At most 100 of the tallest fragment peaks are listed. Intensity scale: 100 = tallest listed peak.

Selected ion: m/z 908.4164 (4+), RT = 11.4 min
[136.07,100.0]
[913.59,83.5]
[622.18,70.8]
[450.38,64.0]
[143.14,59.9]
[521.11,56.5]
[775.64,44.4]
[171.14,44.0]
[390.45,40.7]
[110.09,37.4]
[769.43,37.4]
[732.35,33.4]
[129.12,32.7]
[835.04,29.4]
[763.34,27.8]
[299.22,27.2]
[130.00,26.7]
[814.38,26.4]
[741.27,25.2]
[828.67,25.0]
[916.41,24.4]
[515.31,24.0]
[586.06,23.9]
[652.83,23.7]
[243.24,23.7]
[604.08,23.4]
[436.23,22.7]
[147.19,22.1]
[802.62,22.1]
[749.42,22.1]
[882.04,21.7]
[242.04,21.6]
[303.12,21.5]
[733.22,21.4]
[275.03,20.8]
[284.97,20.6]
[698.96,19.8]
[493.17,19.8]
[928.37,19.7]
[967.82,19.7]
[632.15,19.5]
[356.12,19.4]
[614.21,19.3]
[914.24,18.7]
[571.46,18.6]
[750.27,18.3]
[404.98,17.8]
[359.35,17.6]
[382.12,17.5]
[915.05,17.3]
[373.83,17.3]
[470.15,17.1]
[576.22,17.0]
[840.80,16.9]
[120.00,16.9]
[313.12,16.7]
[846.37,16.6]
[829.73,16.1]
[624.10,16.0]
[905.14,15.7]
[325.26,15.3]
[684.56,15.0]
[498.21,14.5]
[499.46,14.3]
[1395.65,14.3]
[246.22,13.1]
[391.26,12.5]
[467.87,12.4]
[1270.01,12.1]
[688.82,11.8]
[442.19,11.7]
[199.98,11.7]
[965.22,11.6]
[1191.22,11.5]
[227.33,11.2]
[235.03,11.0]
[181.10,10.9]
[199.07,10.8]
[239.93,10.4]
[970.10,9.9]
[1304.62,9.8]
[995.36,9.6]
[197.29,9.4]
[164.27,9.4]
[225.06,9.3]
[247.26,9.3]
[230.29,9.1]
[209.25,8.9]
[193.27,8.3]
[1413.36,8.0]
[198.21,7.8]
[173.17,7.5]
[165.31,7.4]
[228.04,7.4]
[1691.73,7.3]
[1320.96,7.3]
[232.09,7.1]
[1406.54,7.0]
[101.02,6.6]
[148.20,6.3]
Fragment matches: 147.19 y1; 246.22 y2; 303.12 y3; 390.45 y4; 622.18 y6; 913.59 y8; 1304.62 y11; 171.14 b2; 242.04 b3; 313.12 b4; 769.43 b8; 916.41 b9; 775.64 b15^2+; 840.80 b16^2+; 129.12 y1-H2O; 228.04 y2-H2O; 1395.65 b14-NH3; 970.10 b18-H2O^2+; 143.14 a2; 521.11 y5 or b6; 732.35 y7-H2O or b20-H2O^3+; 110.09 Imm-H; 120.00 Imm-F; 136.07 Imm-Y; 391.26 y4 iso1
Potential peptides:
#1 AVAAAHTFFVGNPEHMEM(ox)QQNLDYYQTMSGVK (prob. 90%)
#2 AVAAAHTFFVGNPEHM(ox)EMQQNLDYYQTMSGVK (prob. 10%)
PTMs: oxidation on M18; Formula: C159H236N42O50S3; Matched intensity: 41%; Order not shown by the fragments: A1-V2, A5-F8, V10-H15, E17-N21, L22-Y24, Y25-Q26, T27-M28

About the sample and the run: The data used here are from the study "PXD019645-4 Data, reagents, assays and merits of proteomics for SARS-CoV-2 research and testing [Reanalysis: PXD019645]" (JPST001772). Digestion protease: trypsin. The instrument in this experiment was Orbitrap Fusion Lumos. Fragments were measured at unit resolution, so match them within 0.5 m/z.